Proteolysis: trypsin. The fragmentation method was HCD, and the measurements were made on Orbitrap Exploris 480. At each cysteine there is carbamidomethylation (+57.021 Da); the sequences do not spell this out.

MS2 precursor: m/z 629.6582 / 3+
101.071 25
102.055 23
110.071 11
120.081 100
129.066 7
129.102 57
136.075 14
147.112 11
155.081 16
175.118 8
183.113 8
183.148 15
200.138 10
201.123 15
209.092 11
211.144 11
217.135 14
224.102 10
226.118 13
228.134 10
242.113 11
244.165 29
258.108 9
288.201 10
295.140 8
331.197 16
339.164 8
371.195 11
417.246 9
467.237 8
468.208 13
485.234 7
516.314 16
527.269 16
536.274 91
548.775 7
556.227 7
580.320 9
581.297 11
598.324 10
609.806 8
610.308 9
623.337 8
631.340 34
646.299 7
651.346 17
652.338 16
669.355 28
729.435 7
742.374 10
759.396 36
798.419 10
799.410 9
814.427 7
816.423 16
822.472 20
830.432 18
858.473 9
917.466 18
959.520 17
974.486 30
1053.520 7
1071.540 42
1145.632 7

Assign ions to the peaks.
a1 101.071 | Imm-E 102.055 | Imm-F 120.081 | internal-PG 155.081 | a2 200.138 | internal-PGS-H2O 224.102 | b2 228.134 | internal-PGS 242.113 | internal-QE 258.108 | y2 288.201 | b3-NH3 339.164 | y6-H2O 2+ 371.195 | y3 417.246 | b4-NH3 468.208 | b4 485.234 | y4 516.314 | y10-H2O 2+ 527.269 | y10 2+ 536.274 | b5-NH3 581.297 | b5 598.324 | y11 2+ 609.806 | y11 2+ M+1 610.308 | y5 631.340 | b6-H2O 651.346 | b6 669.355 | y6-NH3 742.374 | y6 759.396 | b7-H2O 798.419 | b7 816.423 | y7 830.432 | y8 917.466 | y9 974.486 | y10-H2O 1053.520 | y10 1071.540

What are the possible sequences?
QVQELAFPGSAQDVERL
Estimated confidence: very strong, 99%
Next best: none

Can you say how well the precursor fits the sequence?
A theoretical m/z of 629.6584 puts the error at -0.3 ppm.

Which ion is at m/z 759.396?
At m/z 759.396: y6, corresponding to the last 6 residues (QDVERL), charge 1+.